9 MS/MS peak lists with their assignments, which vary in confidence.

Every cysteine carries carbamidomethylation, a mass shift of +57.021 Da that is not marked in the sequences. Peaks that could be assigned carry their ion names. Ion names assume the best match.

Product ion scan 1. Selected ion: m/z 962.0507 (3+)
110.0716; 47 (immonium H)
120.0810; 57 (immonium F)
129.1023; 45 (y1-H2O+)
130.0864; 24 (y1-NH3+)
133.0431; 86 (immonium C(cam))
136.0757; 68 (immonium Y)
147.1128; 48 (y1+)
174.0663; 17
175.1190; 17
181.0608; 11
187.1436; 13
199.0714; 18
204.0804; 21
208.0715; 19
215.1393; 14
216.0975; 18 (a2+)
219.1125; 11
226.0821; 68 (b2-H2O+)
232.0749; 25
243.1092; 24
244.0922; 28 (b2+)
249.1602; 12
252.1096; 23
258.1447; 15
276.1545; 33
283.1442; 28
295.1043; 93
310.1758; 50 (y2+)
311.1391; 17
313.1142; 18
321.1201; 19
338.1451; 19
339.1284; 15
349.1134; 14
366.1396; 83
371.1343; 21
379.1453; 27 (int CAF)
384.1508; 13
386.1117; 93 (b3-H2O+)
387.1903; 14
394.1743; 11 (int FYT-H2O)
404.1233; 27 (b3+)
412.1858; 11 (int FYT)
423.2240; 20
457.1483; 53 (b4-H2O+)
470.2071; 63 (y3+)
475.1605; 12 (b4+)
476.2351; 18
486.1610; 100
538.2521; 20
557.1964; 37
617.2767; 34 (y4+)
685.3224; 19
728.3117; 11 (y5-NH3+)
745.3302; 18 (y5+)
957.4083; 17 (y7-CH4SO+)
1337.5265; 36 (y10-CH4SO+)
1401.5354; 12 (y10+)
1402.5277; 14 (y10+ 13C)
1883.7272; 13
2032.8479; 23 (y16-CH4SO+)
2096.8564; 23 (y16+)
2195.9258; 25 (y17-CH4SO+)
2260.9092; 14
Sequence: ENCAFYTLTENHGCYM[Oxidation]EQFCYK with an M+3 precursor - 0.75; ENCAFYTLTEN[Deamidated]HGCYM[Oxidation]EQFCYK with an M+2 precursor - 0.15

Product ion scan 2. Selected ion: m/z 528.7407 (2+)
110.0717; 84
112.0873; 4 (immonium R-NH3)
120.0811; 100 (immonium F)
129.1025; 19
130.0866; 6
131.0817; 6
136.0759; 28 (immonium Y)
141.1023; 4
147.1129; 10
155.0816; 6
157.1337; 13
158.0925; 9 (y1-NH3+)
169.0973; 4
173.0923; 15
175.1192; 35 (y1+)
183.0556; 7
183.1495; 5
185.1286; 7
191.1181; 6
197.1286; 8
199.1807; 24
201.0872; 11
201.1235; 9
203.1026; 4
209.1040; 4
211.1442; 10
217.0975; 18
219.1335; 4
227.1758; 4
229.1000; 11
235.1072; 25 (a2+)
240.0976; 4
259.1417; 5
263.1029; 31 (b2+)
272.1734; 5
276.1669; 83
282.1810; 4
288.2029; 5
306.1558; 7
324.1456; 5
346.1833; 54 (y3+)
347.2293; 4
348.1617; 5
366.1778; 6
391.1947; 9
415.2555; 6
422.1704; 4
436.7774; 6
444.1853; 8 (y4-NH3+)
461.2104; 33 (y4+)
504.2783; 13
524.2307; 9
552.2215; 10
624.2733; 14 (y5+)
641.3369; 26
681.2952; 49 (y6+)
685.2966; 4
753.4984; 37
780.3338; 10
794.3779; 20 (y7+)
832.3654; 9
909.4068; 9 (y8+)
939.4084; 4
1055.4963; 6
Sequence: FDIGYN[Deamidated]GNR - 0.95

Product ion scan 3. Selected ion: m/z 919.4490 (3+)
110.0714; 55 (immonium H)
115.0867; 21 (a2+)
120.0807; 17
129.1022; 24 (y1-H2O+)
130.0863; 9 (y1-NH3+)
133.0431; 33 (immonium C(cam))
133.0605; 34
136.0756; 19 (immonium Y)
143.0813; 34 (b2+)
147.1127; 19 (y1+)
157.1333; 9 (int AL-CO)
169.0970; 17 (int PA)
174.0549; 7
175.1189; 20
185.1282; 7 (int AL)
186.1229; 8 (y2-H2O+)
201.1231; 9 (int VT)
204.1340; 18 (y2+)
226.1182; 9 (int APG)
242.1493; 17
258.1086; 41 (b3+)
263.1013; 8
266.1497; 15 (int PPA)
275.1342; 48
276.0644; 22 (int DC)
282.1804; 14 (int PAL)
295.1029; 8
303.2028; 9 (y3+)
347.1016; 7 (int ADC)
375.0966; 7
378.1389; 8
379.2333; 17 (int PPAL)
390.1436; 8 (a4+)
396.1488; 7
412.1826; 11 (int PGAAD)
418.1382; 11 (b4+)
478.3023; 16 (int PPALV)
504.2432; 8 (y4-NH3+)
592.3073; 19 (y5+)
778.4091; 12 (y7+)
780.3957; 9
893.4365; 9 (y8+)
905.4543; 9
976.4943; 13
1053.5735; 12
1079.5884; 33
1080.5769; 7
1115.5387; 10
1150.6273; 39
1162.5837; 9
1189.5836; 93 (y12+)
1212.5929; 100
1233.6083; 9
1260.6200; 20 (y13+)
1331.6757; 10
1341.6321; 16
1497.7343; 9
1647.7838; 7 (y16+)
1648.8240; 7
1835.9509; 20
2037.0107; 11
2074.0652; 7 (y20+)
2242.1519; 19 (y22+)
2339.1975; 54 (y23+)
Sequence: AADCPPALVTLSYHAPGAADSVAW[Dioxidation]VGK - 0.90

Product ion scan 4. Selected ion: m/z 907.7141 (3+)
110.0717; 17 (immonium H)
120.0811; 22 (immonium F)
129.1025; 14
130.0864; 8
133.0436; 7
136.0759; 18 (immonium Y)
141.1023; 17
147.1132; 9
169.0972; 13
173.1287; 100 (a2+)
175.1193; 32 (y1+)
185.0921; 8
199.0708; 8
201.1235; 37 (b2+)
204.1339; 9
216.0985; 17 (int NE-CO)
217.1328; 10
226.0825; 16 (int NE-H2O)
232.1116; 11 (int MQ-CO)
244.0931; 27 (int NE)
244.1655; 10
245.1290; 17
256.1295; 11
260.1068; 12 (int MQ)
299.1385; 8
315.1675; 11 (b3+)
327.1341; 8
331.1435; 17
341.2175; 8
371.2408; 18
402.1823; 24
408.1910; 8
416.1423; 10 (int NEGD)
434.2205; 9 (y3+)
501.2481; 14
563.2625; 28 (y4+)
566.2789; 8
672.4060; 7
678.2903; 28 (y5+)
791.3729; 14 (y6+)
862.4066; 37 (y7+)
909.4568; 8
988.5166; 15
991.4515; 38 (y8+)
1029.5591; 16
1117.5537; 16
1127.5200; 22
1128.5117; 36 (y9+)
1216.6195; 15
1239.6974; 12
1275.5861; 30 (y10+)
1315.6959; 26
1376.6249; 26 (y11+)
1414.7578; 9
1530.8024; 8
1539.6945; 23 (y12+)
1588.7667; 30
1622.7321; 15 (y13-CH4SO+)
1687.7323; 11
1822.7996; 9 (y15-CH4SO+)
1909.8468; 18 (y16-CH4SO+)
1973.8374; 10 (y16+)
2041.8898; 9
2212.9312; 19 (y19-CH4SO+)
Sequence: SLNEGDMSAEM[Oxidation]YTFHEAIDEMQR with an M+1 precursor - 0.70; SLNEGDM[Oxidation]SAEMYTFHEAIDEMQR with an M+1 precursor - 0.30

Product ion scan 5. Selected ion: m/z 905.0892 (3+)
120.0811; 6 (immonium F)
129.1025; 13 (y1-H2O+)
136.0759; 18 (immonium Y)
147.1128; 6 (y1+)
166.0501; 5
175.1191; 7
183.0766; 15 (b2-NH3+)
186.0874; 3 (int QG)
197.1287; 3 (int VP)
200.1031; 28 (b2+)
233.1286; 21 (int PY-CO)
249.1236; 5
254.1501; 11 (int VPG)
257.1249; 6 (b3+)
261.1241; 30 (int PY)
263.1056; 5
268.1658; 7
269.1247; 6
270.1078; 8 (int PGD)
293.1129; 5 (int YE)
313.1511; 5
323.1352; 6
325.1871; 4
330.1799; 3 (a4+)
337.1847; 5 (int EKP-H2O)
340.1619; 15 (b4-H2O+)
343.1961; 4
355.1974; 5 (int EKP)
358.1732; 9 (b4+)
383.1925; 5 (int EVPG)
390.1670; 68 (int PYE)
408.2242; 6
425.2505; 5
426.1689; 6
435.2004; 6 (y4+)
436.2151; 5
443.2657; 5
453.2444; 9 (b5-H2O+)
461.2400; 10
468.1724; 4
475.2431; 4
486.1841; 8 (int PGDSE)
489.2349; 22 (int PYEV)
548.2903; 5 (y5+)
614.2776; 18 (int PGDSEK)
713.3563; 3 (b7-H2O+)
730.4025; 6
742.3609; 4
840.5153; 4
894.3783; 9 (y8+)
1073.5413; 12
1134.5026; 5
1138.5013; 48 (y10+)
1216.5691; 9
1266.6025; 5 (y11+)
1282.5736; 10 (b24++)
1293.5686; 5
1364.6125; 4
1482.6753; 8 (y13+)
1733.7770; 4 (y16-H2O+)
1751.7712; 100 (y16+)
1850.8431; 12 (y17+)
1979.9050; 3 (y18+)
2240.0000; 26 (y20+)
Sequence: AQGTLPYEVPGDSEKPFGCELCGAK with an M+3 precursor - 0.99

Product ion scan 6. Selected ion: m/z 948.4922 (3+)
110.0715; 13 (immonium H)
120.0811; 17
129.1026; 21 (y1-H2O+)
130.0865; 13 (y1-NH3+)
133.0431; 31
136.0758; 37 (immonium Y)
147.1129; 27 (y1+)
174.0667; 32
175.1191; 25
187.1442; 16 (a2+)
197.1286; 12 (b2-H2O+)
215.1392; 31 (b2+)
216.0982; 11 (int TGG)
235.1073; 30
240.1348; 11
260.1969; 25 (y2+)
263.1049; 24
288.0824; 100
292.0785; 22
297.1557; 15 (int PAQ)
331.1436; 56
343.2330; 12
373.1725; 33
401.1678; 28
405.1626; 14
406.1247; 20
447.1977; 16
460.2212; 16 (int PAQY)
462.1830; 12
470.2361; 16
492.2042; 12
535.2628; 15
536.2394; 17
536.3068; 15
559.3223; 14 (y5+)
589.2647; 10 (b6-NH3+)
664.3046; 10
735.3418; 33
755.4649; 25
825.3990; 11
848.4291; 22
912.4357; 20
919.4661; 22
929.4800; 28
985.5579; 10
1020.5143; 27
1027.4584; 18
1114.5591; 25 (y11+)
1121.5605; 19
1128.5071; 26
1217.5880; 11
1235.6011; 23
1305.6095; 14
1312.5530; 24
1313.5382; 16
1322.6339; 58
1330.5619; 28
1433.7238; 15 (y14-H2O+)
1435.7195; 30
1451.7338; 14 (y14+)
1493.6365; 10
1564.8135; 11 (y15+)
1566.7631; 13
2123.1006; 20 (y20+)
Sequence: ITGGYNLPAQYVIHTVGPQDASPAMLK with an M+2 precursor - 0.85

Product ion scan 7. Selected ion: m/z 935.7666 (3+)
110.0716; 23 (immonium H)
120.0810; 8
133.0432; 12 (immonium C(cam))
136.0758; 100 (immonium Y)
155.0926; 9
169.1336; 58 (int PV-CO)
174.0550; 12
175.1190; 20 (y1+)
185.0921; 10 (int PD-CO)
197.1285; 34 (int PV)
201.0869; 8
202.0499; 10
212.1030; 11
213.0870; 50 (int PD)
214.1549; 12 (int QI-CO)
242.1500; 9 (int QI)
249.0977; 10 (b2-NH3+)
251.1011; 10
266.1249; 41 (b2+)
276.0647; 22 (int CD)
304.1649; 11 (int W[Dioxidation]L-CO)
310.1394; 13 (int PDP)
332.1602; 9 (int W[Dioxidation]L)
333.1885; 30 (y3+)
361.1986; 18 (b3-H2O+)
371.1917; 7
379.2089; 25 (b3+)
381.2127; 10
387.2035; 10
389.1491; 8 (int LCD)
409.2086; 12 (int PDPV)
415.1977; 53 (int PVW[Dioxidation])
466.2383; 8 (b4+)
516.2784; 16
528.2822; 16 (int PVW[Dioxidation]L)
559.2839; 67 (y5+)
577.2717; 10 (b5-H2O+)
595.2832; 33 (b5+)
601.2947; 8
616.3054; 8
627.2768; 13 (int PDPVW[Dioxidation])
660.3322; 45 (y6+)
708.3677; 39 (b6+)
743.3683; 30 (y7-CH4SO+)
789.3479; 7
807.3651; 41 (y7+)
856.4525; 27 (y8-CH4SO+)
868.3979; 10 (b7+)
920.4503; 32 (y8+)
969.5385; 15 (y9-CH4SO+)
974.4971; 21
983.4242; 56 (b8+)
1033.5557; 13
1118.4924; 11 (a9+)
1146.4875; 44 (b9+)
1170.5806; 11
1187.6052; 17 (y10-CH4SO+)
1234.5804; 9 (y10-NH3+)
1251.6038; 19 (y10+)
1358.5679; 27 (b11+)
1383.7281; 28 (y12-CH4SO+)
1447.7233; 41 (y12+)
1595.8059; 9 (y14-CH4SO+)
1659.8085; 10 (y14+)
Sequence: HQISELCDYPDPVW[Dioxidation]LLM[Oxidation]TPEGTR - 0.90

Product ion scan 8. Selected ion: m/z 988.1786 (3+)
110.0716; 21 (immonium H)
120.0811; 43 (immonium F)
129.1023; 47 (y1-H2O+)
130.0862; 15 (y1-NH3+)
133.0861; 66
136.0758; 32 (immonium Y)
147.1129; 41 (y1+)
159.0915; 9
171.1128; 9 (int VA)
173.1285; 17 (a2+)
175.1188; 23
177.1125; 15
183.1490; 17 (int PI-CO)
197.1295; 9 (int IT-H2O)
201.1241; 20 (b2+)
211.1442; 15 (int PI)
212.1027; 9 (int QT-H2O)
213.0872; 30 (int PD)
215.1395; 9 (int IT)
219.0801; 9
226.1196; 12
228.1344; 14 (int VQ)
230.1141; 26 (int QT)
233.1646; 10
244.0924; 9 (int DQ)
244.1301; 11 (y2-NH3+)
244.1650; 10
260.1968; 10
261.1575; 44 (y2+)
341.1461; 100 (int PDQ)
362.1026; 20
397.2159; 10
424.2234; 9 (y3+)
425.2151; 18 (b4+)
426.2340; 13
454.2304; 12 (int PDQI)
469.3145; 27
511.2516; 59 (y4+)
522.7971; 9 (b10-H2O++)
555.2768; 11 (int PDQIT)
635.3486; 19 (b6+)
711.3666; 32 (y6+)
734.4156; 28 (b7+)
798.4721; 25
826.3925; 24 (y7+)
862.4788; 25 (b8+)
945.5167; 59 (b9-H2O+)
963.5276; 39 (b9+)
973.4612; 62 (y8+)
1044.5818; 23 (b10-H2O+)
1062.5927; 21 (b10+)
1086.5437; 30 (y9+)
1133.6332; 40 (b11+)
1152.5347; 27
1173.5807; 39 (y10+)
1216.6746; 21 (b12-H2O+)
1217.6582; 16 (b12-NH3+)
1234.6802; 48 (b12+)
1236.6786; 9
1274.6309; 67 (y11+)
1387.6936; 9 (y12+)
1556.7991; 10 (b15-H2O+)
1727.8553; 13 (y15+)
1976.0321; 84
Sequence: LSSHPIVQTVATPDQITSIFDSISYNK with an M+1 precursor - 0.99

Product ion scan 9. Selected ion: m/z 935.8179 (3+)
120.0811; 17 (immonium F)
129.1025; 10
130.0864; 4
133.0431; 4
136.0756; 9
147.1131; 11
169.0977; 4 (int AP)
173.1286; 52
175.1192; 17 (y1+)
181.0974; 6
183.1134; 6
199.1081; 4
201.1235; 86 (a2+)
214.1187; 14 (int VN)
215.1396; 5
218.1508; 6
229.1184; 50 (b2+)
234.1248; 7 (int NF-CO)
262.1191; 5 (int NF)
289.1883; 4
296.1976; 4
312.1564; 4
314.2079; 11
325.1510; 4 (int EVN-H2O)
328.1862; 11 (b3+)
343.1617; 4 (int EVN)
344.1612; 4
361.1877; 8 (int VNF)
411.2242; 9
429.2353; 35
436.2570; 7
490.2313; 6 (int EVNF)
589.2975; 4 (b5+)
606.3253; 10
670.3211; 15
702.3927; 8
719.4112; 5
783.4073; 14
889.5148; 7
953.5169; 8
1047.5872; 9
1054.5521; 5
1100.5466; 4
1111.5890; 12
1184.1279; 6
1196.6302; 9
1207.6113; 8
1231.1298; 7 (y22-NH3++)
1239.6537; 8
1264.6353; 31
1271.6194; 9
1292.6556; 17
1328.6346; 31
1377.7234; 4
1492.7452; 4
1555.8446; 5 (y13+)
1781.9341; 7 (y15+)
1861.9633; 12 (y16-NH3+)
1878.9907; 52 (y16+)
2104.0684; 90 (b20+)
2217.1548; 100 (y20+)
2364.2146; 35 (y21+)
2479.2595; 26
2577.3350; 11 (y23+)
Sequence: VEVNFIN[Ammonia-loss]GAPPELVLLGENDRELER - 0.35

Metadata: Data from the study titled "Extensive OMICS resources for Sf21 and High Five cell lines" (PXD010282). Species listed for the study: Spodoptera frugiperda and Trichoplusia ni. The protease here was trypsin. Processing: isotope clusters collapsed and converted to charge 1; other peaks left as measured.